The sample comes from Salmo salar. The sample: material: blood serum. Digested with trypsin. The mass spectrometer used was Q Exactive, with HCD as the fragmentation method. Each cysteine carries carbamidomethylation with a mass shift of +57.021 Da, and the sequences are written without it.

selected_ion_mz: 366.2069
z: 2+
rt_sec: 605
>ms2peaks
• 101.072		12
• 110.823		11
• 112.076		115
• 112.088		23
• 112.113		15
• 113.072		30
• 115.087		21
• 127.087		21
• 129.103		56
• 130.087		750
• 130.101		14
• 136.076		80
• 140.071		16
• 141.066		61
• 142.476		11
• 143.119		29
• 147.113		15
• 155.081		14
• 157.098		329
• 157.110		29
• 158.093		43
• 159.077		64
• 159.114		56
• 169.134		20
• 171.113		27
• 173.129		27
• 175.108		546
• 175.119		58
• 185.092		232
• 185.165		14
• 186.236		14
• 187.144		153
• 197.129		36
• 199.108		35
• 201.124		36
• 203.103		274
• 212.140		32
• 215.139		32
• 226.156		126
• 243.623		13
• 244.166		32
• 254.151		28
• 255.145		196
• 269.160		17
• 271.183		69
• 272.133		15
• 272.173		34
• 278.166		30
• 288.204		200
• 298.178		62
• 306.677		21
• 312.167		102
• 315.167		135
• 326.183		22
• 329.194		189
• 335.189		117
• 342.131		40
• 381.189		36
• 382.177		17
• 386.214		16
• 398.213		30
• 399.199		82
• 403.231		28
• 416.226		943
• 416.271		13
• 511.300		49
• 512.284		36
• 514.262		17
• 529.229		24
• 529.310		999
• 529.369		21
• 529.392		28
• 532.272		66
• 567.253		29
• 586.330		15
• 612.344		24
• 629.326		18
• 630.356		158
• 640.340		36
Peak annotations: 112.088: immonium R-NH3 | 127.087: internal GP-CO | 155.081: internal GP | 157.110: y1-H2O | 158.093: y1-NH3 | 173.129: internal LS-CO | 175.108: a2 | 175.119: y1 | 185.092: b2-H2O | 187.144: internal TL-CO | 197.129: internal TL-H2O | 201.124: internal LS | 203.103: b2 | 215.139: internal TL | 255.145: y2-NH3 | 272.173: y2 | 298.178: b3-H2O | 306.677: y6-H2O(2+) | 312.167: y3-NH3 | 329.194: y3 | 398.213: y4-H2O | 399.199: y4-NH3 | 416.226: y4 | 511.300: y5-H2O | 512.284: y5-NH3 | 529.310: y5 | 612.344: y6-H2O | 630.356: y6
Rank 1: TTLSGPR, 99%
Monoisotopic mass: 730.3974 Da; Mass error: +2.6 ppm; Matched intensity: 59%; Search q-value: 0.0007; Residues whose order the peaks leave open: none